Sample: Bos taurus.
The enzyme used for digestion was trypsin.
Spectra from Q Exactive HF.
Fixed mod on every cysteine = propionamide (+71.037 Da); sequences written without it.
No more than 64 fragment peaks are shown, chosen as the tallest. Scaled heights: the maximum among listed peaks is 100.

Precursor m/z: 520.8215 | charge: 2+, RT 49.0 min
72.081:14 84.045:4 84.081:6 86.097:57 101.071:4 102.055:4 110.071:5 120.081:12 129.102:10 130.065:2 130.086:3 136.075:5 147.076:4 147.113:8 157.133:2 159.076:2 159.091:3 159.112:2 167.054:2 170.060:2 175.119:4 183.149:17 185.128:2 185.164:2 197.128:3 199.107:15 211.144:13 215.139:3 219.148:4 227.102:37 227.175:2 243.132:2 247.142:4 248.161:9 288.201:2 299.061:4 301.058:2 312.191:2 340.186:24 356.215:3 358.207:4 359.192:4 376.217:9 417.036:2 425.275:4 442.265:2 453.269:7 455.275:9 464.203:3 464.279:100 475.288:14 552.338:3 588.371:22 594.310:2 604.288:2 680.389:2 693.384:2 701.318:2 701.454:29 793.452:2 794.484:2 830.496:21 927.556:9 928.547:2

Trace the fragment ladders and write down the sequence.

With m/z 520.8215 and charge 2+, the precursor has a neutral mass of 1039.628 Da.

Take water plus a proton (19.018) as the start and read the y series from the C-terminus:
y1 147.113: +128.095 = K
y2 248.161: +101.048 = T
y3 376.217: +128.056 = Q
y4 475.288: +99.071 = V
y5 588.371: +113.083 = L/I
y6 701.454: +113.083 = L/I
y7 830.496: +129.042 = E
y8 927.556: +97.060 = P
Beyond the last y ion, up to the whole peptide (MH+): 113.08 = L/I

With a proton (1.007) as the starting point, the b ladder from the N-terminus reads:
b2 211.144: +210.137 = a gap that may be L/I + P (this step gives no order)
b3 340.186: +129.042 = E
b4 453.269: +113.083 = L/I

The spectrum matches LPEILVQTK, whose calculated mass is 1039.628 Da. The mass differences alone cannot distinguish L from I.

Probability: 99%
What each peak is:
immonium V: 72.081
immonium E-H2O: 84.045
immonium K-NH3: 84.081
immonium L/I: 86.097
immonium Q: 101.071
immonium E: 102.055
y1-H2O: 129.102
y1-NH3: 130.086
y1: 147.113
a2: 183.149
internal PE-CO: 199.107
b2: 211.144
internal EI-CO: 215.139
internal PE: 227.102
internal IL: 227.175
internal EI: 243.132
y2: 248.161
a3: 312.191
b3: 340.186
internal EIL: 356.215
y3-H2O: 358.207
y3-NH3: 359.192
y3: 376.217
a4: 425.275
internal LVQT: 442.265
b4: 453.269
y8-H2O++: 455.275
y8++: 464.279
y4: 475.288
internal PEILV: 552.338
y5: 588.371
y6: 701.454
y7: 830.496
y8: 927.556